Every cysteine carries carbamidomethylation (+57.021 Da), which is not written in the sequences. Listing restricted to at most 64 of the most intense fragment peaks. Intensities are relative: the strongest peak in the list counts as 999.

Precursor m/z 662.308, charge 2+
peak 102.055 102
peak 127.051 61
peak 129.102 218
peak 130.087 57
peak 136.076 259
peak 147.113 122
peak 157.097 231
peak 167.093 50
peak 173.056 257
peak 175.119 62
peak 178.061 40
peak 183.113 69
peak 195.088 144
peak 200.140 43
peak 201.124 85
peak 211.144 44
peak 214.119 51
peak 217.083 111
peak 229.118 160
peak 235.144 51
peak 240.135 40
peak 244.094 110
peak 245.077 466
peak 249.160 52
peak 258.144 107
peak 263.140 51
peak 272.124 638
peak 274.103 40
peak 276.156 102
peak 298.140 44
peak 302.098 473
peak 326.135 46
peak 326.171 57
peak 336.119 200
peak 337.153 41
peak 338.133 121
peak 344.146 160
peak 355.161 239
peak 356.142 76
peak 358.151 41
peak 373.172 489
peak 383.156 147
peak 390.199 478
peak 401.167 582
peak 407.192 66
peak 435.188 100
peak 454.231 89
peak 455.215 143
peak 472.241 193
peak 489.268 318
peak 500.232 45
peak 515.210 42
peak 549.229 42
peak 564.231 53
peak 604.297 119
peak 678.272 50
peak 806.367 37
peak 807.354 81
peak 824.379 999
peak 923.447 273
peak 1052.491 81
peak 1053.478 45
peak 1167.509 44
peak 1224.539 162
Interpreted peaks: y_1 at 147.113; y_2 at 276.156; y_3 at 390.199; y_4 at 489.268; y_5 at 604.297; y_7 at 824.379; y_8 at 923.447; y_9 at 1052.491; y_10 at 1167.509; y_11 at 1224.539; b_2 at 157.097; b_3 at 272.124; b_4 at 401.167; b_5 at 500.232; y_1-NH3 at 130.087; y_2-H2O at 258.144; y_3-NH3 at 373.172; y_4-NH3 at 472.241; y_7-H2O at 806.367; y_7-NH3 at 807.354; b_4-H2O at 383.156; a_2 at 129.102; int GD at 173.056; int EV-CO at 201.124; int VN at 214.119; int DE-CO at 217.083; int EV at 229.118; int VY-CO at 235.144; int NE at 244.094; int DE at 245.077; int VY at 263.140; int GDE at 302.098; int DEV-H2O at 326.135; int YGD at 336.119; int DEV at 344.146; int VYGD at 435.188; immonium E at 102.055; immonium Y at 136.076
Candidates, best first:
* VGDEVYGDVNEK - very strong, 99%
Mods: none
Molecular formula: C56H86N14O23
Monoisotopic mass: 1322.5990 Da
Bond coverage: 10 of 11

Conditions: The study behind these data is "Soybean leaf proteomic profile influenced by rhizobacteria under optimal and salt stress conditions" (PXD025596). Sample from Glycine max. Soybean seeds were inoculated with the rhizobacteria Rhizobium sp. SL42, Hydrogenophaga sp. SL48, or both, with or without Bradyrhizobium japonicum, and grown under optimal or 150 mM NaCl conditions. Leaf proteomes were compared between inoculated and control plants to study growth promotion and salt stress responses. Conditions of this sample: material: leaf; setting: growth chamber, vermiculite; time: 28 days after planting. Protein digestion was performed with trypsin. Data acquired on Q Exactive HF.